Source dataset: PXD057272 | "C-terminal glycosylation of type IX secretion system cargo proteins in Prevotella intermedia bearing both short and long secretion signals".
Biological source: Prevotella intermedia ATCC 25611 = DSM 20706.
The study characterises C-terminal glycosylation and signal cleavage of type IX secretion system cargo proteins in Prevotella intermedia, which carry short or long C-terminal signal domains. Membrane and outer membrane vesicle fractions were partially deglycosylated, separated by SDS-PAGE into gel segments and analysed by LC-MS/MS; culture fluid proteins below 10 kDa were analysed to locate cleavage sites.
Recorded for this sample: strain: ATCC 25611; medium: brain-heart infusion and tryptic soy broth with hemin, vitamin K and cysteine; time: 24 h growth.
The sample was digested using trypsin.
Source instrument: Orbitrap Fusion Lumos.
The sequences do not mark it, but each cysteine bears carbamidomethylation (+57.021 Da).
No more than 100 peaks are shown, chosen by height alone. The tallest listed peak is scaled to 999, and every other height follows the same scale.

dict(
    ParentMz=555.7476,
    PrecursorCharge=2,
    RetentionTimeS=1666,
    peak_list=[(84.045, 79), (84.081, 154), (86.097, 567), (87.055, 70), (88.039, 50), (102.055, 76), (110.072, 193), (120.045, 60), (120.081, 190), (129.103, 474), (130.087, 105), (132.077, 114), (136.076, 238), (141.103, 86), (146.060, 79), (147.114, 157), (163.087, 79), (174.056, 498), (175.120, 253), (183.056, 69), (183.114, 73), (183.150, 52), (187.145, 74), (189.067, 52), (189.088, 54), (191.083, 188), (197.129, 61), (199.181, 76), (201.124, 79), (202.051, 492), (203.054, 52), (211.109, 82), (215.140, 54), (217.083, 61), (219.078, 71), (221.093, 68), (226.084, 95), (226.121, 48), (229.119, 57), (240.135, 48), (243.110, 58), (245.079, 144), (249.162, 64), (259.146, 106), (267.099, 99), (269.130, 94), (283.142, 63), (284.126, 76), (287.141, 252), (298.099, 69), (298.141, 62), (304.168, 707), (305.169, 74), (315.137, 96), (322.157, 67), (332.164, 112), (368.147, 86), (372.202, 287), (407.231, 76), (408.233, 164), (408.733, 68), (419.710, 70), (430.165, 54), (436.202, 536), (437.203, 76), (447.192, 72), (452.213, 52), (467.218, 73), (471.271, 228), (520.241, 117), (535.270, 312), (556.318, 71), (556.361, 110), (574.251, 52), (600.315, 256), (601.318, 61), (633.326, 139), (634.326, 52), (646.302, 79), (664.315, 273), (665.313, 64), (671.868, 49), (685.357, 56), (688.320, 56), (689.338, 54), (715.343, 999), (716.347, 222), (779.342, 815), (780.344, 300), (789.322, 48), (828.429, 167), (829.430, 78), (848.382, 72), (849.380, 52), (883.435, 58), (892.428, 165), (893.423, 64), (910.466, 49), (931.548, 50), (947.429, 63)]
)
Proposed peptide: W(+31.99)LDEVNM(+15.99)R (0.90)
Precursor mass error: -0.5 ppm; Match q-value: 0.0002; Measured neutral mass: 1109.481 Da; Order not shown by the fragments: none
Ions assigned: 84.045 [immonium E-H2O]; 86.097 [immonium L/I]; 87.055 [immonium N]; 88.039 [immonium D]; 102.055 [immonium E]; 175.120 [y1+]; 191.083 [a1+]; 304.168 [a2+]; 305.169 [a2+ isotope]; 322.157 [y2+]; 332.164 [b2+]; 372.202 [y3-CH4SO+]; 436.202 [y3+]; 437.203 [y3+ isotope]; 447.192 [b3+]; 471.271 [y4-CH4SO+]; 535.270 [y4+]; 600.315 [y5-CH4SO+]; 601.318 [y5-CH4SO+ isotope]; 646.302 [y5-H2O+]; 664.315 [y5+]; 665.313 [y5+ isotope]; 715.343 [y6-CH4SO+]; 716.347 [y6-CH4SO+ isotope]; 779.342 [y6+]; 780.344 [y6+ isotope]; 828.429 [y7-CH4SO+]; 829.430 [y7-CH4SO+ isotope]; 892.428 [y7+]; 893.423 [y7+ isotope]